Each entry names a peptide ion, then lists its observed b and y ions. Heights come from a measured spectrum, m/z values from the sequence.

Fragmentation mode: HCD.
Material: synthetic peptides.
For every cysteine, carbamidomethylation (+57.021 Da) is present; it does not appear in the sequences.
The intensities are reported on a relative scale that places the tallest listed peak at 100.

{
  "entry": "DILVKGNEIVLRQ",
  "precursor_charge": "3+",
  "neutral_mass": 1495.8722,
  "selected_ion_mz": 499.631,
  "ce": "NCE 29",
  "mass_to_charge": [147.076, 229.118, 258.169, 303.178, 314.711, 342.202, 416.262, 435.240, 441.271, 515.330, 528.812, 578.346, 626.387, 628.414, 634.888, 740.430, 757.457, 869.473, 871.500, 928.521, 982.557, 1056.616],
  "y": [3, 27, 4, 6, 1, 8, 27, 3, 3, 61, 45, 30, 9, 11, 100, 2, 2, 19, 3, 14, 2, 4],
  "assignment": ["y1", "b2", "y4++", "y2", "y5++", "b3", "y3", "b8++", "b4", "y4", "y9++", "y10++", "b6", "y5", "y11++", "b7", "y6", "b8", "y7", "y8", "b9", "y9"]
}

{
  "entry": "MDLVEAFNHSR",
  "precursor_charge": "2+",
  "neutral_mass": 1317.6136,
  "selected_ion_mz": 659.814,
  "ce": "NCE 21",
  "mass_to_charge": [360.159, 459.227, 513.253, 536.780, 660.321, 731.358, 860.401, 959.469],
  "y": [3, 2, 1, 4, 100, 3, 6, 2],
  "assignment": ["b3", "b4", "y4", "y9++", "y5", "y6", "y7", "y8"]
}

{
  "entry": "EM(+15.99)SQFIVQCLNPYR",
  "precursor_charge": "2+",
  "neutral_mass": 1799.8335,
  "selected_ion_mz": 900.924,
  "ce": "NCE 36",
  "mass_to_charge": [175.119, 277.085, 338.182, 364.117, 435.235, 492.176, 549.278, 639.244, 662.362, 752.328, 822.393, 950.451, 1049.520, 1162.604, 1309.672, 1437.731, 1524.763],
  "y": [22, 22, 5, 6, 60, 6, 31, 7, 14, 2, 40, 72, 100, 55, 40, 6, 14],
  "assignment": ["y1", "b2", "y2", "b3", "y3", "b4", "y4", "b5", "y5", "b6", "y6", "y7", "y8", "y9", "y10", "y11", "y12"]
}

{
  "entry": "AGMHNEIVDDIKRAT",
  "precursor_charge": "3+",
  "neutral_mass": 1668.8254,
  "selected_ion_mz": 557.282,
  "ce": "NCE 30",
  "mass_to_charge": [120.066, 129.066, 238.153, 294.695, 320.629, 347.204, 352.208, 377.171, 397.165, 409.722, 426.705, 459.256, 475.299, 484.219, 511.208, 515.798, 541.732, 580.320, 588.383, 637.341, 640.251, 703.410, 705.870, 753.335, 771.391, 799.901, 818.437, 852.403, 917.505, 967.430, 1030.589, 1082.457, 1159.632],
  "y": [7, 4, 5, 100, 9, 18, 38, 10, 16, 29, 3, 23, 58, 5, 9, 8, 6, 7, 21, 30, 46, 26, 30, 48, 4, 3, 53, 8, 21, 6, 2, 16, 2],
  "assignment": ["y1", "b2", "y4++", "y5++", "b6++", "y3", "y6++", "b7++", "b4", "y7++", "b8++", "y8++", "y4", "b9++", "b5", "y9++", "b10++", "y10++", "y5", "y11++", "b6", "y6", "y12++", "b7", "y13++", "y14++", "y7", "b8", "y8", "b9", "y9", "b10", "y10"]
}

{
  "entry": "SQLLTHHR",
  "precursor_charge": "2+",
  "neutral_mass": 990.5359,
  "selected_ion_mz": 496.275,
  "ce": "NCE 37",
  "mass_to_charge": [175.119, 216.098, 275.646, 312.178, 329.182, 332.188, 388.730, 449.237, 550.284, 663.369, 776.453],
  "y": [45, 100, 7, 26, 18, 4, 3, 25, 58, 54, 56],
  "assignment": ["y1", "b2", "y4++", "y2", "b3", "y5++", "y6++", "y3", "y4", "y5", "y6"]
}

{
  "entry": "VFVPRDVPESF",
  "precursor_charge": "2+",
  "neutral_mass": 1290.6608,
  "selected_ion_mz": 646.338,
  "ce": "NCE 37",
  "mass_to_charge": [166.086, 247.144, 253.118, 346.213, 479.214, 578.282, 599.366, 714.393, 813.462, 849.410, 946.463, 1039.557, 1045.531, 1126.589, 1192.600],
  "y": [72, 80, 42, 2, 16, 1, 3, 59, 28, 4, 100, 38, 40, 6, 11],
  "assignment": ["y1", "b2", "y2", "b3", "y4", "y5", "b5", "b6", "b7", "y7", "y8", "b9", "y9", "b10", "y10"]
}

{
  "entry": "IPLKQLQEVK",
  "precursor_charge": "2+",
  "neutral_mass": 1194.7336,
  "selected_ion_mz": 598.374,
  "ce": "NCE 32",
  "mass_to_charge": [147.113, 211.144, 246.181, 324.228, 375.224, 436.764, 452.323, 475.787, 493.306, 503.282, 525.321, 541.832, 580.382, 616.366, 693.466, 744.425, 821.524, 872.520, 950.567, 985.604, 1049.635, 1082.657],
  "y": [18, 17, 15, 3, 3, 8, 2, 2, 6, 4, 1, 100, 3, 6, 1, 12, 1, 16, 5, 13, 2, 7],
  "assignment": ["y1", "b2", "y2", "b3", "y3", "y7++", "b4", "b8++", "y8++", "y4", "b9++", "y9++", "b5", "y5", "b6", "y6", "b7", "y7", "b8", "y8", "b9", "y9"]
}

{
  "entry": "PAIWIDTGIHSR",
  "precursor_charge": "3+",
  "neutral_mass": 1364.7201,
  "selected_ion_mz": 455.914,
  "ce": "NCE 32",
  "mass_to_charge": [169.097, 175.119, 200.109, 256.651, 262.151, 282.181, 285.161, 335.685, 393.199, 399.210, 449.741, 468.261, 512.294, 542.780, 569.315, 581.345, 599.322, 670.363, 696.372, 785.390, 898.474, 1084.553],
  "y": [92, 23, 23, 5, 22, 33, 11, 23, 10, 56, 10, 12, 11, 10, 41, 5, 2, 55, 4, 100, 55, 17],
  "assignment": ["b2", "y1", "y3++", "y4++", "y2", "b3", "y5++", "y6++", "y7++", "y3", "y8++", "b4", "y4", "y9++", "y5", "b5", "y10++", "y6", "b6", "y7", "y8", "y9"]
}

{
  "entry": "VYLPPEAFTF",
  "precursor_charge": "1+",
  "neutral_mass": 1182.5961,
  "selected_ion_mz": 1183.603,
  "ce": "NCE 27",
  "mass_to_charge": [263.139, 376.223, 473.276, 711.335, 770.408, 808.388, 917.477, 921.472, 1018.524],
  "y": [2, 1, 1, 3, 7, 100, 6, 8, 2],
  "assignment": ["b2", "b3", "b4", "y6", "b7", "y7", "b8", "y8", "b9"]
}

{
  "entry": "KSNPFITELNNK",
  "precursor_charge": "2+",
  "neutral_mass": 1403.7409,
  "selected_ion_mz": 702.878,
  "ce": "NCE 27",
  "mass_to_charge": [147.113, 216.134, 261.156, 330.177, 375.199, 427.230, 488.283, 515.782, 538.293, 572.803, 574.298, 595.314, 617.325, 629.825, 687.382, 718.373, 788.430, 831.457, 917.473, 978.525, 1030.557, 1075.578, 1144.600, 1189.621, 1258.643, 1276.653],
  "y": [16, 11, 23, 37, 23, 3, 26, 1, 19, 2, 11, 15, 17, 4, 47, 68, 12, 28, 24, 16, 20, 100, 18, 24, 14, 56],
  "assignment": ["y1", "b2", "y2", "b3", "y3", "b4", "y4", "b9++", "y9++", "b10++", "b5", "y10++", "y5", "b11++", "b6", "y6", "b7", "y7", "b8", "y8", "b9", "y9", "b10", "y10", "b11", "y11"]
}